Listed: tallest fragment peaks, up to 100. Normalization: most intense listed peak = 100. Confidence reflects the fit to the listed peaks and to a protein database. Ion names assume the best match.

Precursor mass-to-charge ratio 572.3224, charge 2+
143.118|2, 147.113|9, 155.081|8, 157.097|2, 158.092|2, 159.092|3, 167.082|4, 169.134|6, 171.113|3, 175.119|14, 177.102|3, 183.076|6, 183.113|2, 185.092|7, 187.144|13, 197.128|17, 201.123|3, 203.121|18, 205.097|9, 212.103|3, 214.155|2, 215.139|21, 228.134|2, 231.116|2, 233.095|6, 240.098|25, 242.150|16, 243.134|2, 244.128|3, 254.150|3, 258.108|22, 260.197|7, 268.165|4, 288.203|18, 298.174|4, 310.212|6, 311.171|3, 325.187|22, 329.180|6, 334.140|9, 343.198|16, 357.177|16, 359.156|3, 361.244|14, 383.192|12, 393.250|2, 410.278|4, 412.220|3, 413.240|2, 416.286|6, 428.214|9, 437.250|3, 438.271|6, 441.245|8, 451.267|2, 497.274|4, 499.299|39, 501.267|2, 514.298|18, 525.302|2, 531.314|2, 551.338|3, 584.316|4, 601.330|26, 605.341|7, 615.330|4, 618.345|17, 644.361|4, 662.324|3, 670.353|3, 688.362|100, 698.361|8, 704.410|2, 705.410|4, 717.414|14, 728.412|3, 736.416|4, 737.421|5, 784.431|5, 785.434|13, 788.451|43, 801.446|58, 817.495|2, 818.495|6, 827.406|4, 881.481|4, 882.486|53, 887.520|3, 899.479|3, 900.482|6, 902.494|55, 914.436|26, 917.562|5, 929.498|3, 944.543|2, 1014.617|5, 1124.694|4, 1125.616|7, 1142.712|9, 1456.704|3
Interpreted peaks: 175.12 (y(1)+), 288.20 (y(2)+), 514.30 (y(4)+), 601.33 (y(5)+), 688.36 (y(6)+), 801.45 (y(7)+), 902.49 (y(8)+), 242.15 (b(3)+), 343.20 (b(4)+), 158.09 (y(1)-NH3+), 497.27 (y(4)-NH3+), 670.35 (y(6)-H2O+), 325.19 (b(4)-H2O+), 438.27 (b(5)-H2O+), 525.30 (b(6)-H2O+), 214.16 (a(3)+)
Rank 1: GALTLSSPEIR
Conf.: secure
PTMs: none
Monoisotopic mass: 1142.6295 Da
Share of listed intensity explained: 35%
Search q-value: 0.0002
Source protein: Exosome complex exonuclease RRP44 (Dis3, Q9CSH3)
Residues: 628-638
Taxon: Mus musculus
Neutral mass: 1142.630 Da

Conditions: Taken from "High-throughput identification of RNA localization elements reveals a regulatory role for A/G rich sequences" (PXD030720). Taxon: Mus musculus. Recorded for this sample: material: RNA pull-down eluate from differentiated neuronal cell lysate; extract: desthiobiotinylated RNA affinity purification. Protease for the digest: trypsin. Analysis was carried out on Q Exactive HF. Note that fragments of known charge are reported as if singly charged.